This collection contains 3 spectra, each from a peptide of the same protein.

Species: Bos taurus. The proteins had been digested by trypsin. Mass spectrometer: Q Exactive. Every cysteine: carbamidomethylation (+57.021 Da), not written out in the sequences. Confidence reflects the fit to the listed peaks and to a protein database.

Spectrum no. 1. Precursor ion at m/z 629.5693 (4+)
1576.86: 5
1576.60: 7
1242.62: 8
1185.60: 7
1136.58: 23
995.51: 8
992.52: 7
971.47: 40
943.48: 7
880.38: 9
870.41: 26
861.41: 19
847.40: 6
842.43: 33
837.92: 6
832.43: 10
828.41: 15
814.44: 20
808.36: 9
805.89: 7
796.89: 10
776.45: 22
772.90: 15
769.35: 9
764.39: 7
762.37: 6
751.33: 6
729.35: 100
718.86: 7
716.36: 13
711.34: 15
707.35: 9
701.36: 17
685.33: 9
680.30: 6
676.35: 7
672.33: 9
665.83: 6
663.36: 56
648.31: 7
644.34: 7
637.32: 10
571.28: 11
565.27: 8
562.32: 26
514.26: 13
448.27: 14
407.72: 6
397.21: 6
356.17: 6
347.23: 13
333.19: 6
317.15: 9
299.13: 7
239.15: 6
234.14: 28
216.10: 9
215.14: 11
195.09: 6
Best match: VREEGTGLELTGHGSSEITNTLSK
Certainty: 99%
Peaks accounted for: int. GH (195.09), int. LT (215.14), int. TN (216.10), y(2) (234.14), b(2)-17 (239.15), int. TNT-18 (299.13), int. TNT (317.15), y(3) (347.23), b(7)-18(2+) (356.17), y(4) (448.27), b(4) (514.26), y(5) (562.32), b(5) (571.28), y(12)(2+) (637.32), a(6) (644.34), y(6) (663.36), y(13)(2+) (665.83), b(6) (672.33), a(7) (701.36), y(14)-18(2+) (707.35), b(7)-18 (711.34), y(14)(2+) (716.36), b(14)(2+) (718.86), b(7) (729.35), b(15)(2+) (762.37), y(15)-17(2+) (764.39), y(15)(2+) (772.90), y(7) (776.45), b(16)-18(2+) (796.89), b(16)(2+) (805.89), a(8) (814.44), y(16)-18(2+) (828.41), b(8) (842.43), b(17)-18(2+) (861.41), b(17)(2+) (870.41), a(9) (943.48), b(9) (971.47), y(9) (992.52), y(11) (1136.58), b(11) (1185.60), b(12) (1242.62)

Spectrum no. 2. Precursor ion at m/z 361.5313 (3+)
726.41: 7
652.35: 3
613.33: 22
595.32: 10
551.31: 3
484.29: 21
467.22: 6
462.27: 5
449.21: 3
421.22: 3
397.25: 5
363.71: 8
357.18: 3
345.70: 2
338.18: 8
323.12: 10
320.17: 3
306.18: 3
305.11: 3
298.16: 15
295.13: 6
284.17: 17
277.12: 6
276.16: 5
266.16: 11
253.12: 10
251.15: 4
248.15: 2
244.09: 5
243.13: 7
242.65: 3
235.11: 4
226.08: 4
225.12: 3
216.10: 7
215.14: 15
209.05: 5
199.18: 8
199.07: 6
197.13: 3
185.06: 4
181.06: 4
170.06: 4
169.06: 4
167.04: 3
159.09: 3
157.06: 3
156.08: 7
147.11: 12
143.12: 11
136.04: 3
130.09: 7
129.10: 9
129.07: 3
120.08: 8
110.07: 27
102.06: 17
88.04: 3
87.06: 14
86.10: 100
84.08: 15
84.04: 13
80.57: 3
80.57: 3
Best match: NELLESLHK
Certainty: 99%
Peaks accounted for: imm(E-18) (84.04), imm(K-17) (84.08), imm(L/I) (86.10), a(1) (87.06), imm(E) (102.06), imm(H) (110.07), y(1)-18 (129.10), y(1)-17 (130.09), y(1) (147.11), int. EL-28 (215.14), a(2) (216.10), int. EL-18 (225.12), b(2)-18 (226.08), y(4)(2+) (242.65), int. EL (243.13), b(2) (244.09), int. LH (251.15), y(2)-18 (266.16), y(2) (284.17), y(5)-18(2+) (298.16), int. SLH-18 (320.17), int. SLH (338.18), b(3) (357.18), y(6)(2+) (363.71), y(3) (397.25), int. ESLH (467.22), y(4) (484.29), y(5)-18 (595.32), y(5) (613.33), y(6) (726.41)

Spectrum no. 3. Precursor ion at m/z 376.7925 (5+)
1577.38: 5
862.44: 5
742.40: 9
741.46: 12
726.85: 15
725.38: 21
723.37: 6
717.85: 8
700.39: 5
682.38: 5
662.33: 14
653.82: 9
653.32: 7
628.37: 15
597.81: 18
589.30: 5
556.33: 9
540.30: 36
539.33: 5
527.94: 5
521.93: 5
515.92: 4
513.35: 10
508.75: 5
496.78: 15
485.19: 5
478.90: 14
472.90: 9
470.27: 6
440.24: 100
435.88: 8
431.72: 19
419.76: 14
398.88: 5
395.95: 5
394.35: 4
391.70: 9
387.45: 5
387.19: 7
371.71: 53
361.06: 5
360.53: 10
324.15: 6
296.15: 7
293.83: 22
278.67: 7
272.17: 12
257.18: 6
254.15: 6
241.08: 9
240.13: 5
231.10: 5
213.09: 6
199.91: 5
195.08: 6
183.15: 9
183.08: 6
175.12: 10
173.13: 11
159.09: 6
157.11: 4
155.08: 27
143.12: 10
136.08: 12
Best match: EAVKEEDSIHWQRPR
Certainty: 99%
Peaks accounted for: y(1)-18 (157.11), imm(W) (159.09), y(1) (175.12), b(2)-18 (183.08), y(2) (272.17), y(4)(2+) (278.67), y(6)(3+) (293.83), int. HW-28 (296.15), int. HW (324.15), y(8)(3+) (360.53), y(5)(2+) (371.71), y(9)(3+) (398.88), y(6)-17(2+) (431.72), y(6)(2+) (440.24), y(7)(2+) (496.78), y(8)(2+) (540.30), y(4) (556.33), y(9)-17(2+) (589.30), y(9)(2+) (597.81), y(10)-18(2+) (653.32), y(10)(2+) (662.33), y(5)-17 (725.38), y(5) (742.40), y(6)-17 (862.44)

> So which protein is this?
Pregnancy zone protein (LOC506828, F1MJK3).

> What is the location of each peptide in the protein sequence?
VREEGTGLELTGHGSSEITNTLSK (322-345), NELLESLHK (1178-1186), EAVKEEDSIHWQRPR (1187-1201).

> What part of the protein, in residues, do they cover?
In residues: 48 of 1491, or 3%.